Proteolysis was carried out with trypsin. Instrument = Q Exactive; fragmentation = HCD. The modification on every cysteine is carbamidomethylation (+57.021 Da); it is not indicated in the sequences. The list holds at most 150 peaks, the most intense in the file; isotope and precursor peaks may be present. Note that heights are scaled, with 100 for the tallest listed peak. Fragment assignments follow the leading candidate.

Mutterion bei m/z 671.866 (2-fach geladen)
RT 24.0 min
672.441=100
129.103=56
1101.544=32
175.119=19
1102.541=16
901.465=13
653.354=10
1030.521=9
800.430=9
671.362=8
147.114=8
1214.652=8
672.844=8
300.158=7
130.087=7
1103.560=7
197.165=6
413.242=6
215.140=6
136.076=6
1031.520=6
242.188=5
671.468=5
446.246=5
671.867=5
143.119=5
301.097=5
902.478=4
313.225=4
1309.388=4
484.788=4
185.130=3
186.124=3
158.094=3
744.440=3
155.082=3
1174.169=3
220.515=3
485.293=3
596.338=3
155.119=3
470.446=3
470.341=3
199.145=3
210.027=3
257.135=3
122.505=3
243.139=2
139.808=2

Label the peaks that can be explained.
175.119 = y1 +R | 596.338 = y6 | 653.354 = y7 +G | 800.430 = y8 +F | 901.465 = y9 +T | 1030.521 = y10 +E | 1101.544 = y11 +A | 1214.652 = y12 +I | 242.188 = b2 +KI | 313.225 = b3 +A | 158.094 = y1-NH3 | 671.867 = parent++ | 1031.520 = y10 isotope | 1102.541 = y11 isotope

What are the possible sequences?
KIAETFGGGGHLR
Confidence: very high, 99%

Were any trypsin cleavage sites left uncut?
Total missed: 1 (after K1).